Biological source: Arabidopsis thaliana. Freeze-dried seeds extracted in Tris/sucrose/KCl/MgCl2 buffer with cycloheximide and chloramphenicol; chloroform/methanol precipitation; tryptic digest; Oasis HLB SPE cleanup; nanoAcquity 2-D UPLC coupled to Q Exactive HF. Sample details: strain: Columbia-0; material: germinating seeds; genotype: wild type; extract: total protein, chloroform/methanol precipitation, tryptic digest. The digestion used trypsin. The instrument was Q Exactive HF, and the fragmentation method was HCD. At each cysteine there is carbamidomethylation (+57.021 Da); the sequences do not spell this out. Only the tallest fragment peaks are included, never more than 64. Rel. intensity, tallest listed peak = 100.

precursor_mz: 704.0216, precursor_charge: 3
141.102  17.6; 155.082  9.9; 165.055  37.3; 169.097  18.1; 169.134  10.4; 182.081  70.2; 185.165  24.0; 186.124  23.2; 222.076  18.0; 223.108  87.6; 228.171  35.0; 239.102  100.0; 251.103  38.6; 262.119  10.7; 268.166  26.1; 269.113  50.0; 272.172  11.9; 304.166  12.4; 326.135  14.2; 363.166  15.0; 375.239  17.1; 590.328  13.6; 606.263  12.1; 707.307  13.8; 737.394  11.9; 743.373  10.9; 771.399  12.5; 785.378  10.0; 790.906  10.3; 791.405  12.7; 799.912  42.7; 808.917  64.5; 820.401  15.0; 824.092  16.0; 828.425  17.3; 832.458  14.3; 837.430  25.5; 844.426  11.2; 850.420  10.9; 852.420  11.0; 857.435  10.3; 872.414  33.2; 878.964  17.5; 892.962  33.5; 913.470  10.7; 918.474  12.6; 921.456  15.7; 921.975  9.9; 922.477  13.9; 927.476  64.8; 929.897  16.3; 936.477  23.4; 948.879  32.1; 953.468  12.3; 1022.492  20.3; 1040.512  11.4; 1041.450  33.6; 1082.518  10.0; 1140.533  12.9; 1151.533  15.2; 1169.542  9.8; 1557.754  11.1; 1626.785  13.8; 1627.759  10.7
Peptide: VKFNTLETTLTHSSGPASYG
Match confidence: 90%
Precursor mass error: +2.4 ppm
Intensity explained: 33%
Backbone bonds with an ion: 8 of 19
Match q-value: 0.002
Measured neutral mass: 2109.043 Da
Cleavage: one end was not made by the enzyme
Stretches of unproven order: V1-K2, N4-T5, L6-E7, T8-G15, Y19-G20
Fragment ions: 228.171 [b2], 239.102 [y2], 326.135 [y3], 363.166 [int(FNT)], 375.239 [b3], 590.328 [b5], 707.307 [y8-H2O], 771.399 [b14-H2O(2+)], 799.912 [b15-H2O(2+)], 808.917 [b15(2+)], 832.458 [b7], 857.435 [b16(2+)], 892.962 [b17(2+)], 927.476 [b18-H2O(2+)], 936.477 [b18(2+)]